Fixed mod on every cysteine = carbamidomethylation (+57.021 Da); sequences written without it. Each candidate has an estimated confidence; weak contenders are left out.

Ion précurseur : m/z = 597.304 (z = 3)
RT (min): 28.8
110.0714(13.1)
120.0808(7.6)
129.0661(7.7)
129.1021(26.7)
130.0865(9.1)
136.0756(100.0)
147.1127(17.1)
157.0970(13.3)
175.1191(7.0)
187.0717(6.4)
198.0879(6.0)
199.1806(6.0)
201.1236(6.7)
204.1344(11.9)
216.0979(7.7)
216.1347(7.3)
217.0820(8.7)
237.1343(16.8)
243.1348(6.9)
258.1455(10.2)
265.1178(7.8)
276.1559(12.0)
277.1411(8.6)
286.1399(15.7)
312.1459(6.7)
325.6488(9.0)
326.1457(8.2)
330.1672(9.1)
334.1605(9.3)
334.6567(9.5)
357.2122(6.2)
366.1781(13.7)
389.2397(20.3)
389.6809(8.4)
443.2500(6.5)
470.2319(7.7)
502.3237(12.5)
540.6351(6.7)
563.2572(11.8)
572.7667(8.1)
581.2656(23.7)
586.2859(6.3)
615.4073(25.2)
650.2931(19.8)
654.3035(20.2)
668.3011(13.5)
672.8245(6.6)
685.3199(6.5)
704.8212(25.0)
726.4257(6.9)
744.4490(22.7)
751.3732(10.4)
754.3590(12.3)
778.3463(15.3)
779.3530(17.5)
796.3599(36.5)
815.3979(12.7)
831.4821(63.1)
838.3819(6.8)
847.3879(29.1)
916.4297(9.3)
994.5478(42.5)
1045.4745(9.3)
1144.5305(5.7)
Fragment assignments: 147.1127 [y1], 276.1559 [y2], 389.2397 [y3], 502.3237 [y4], 615.4073 [y5], 744.4490 [y6], 831.4821 [y7], 994.5478 [y8], 237.1343 [b2], 366.1781 [b3], 581.2656 [b5], 668.3011 [b6], 334.6567 [b6^2+], 796.3599 [b7], 129.1021 [y1-18], 130.0865 [y1-17], 258.1455 [y2-18], 563.2572 [b5-18], 650.2931 [b6-18], 325.6488 [b6-18^2+], 778.3463 [b7-18], 389.6809 [b7-18^2+], 198.0879 [int. SQ-18], 216.0979 [int. SQ], 217.0820 [int. ES], 243.1348 [int. EL], 330.1672 [int. SEL], 443.2500 [int. SELL], 110.0714 [Imm-H], 136.0756 [Imm-Y]
Likeliest peptide: VHESQSQYSELLLEK (confidence 99%)
Modified residues: none
Theoretical neutral mass: 1788.8894 Da
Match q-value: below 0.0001
Neutral mass: 1788.890 Da
Order not fixed by the main ion series: V1-H2, S4-Q5

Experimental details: Biological source: Scophthalmus maximus. Cleaved with trypsin. Instrument = Q Exactive HF; fragmentation = HCD.